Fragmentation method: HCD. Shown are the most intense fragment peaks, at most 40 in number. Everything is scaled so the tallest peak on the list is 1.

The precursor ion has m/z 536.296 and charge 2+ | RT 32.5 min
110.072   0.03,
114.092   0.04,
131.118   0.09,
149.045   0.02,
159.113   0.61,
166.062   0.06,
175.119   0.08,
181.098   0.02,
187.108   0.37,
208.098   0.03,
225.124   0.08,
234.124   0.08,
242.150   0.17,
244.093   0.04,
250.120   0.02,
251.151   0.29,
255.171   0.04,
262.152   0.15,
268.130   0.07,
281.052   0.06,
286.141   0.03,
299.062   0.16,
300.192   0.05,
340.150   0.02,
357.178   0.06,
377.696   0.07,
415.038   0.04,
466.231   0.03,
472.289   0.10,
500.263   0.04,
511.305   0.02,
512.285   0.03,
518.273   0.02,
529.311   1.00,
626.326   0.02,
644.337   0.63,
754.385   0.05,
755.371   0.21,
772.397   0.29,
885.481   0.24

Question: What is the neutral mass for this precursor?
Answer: Multiplying (m/z − 1.00728) by 2 gives a neutral mass of 1070.577 Da.

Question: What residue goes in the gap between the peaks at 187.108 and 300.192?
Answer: That is a gap of 113.084, so it matches leucine or isoleucine (L/I) (residue mass 113.084).

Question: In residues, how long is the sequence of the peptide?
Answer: 10 residues in total.

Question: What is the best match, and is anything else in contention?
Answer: {"SVLQDGPISR": "99%"}

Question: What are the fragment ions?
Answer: 529.311: y5, 644.337: y6, 159.113: a2, 187.108: b2, 772.397: y7, 885.481: y8, 755.371: y7-NH3, 242.150: LQ internal, 262.152: y2, 472.289: y4, 175.119: y1, 377.696: y7-H2O^2, 357.178: LQD internal, 754.385: y7-H2O, 300.192: b3, 244.093: QD internal, 512.285: y5-NH3, 626.326: y6-H2O, 511.305: y5-H2O